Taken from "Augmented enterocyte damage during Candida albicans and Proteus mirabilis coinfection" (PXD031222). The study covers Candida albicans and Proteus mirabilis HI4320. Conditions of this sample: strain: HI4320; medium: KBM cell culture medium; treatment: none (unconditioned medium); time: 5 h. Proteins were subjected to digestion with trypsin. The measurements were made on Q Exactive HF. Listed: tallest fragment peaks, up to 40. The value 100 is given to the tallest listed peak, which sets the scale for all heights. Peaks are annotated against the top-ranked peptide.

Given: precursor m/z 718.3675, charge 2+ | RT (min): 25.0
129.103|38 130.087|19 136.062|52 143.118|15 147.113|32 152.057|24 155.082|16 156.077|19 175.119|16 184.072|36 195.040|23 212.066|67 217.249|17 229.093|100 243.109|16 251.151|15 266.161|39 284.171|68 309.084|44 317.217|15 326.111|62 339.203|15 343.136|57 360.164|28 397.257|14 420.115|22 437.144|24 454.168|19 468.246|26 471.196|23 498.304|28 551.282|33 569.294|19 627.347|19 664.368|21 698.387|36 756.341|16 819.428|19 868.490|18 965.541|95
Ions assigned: y1-H2O at 129.103; y1-NH3 at 130.087; y1 at 147.113; int. PG at 155.082; b2-NH3 at 212.066; b2 at 229.093; int. NQ at 243.109; int. IH at 251.151; y2-H2O at 266.161; y2 at 284.171; b3-NH3 at 326.111; int. PGIA at 339.203; b3 at 343.136; y3 at 397.257; b4-NH3 at 454.168; int. PGIAE at 468.246; b4 at 471.196; y4 at 498.304; int. PGIAET at 569.294; y5 at 627.347; y6 at 698.387; y8 at 868.490; y9 at 965.541
Peptide call: NNNQPGIAETIHK, high
PTMs: none; Formula: C60H98N20O21; Precursor error: -0.8 ppm; Share of listed intensity explained: 66%; Cleavages seen: 10 of 12; Protein: Hydrolase (PMI0600, B4ESU0); Residues: 257-269; Organism: Proteus mirabilis; Observed mass: 1434.720 Da; Order taken from the database: G6-I7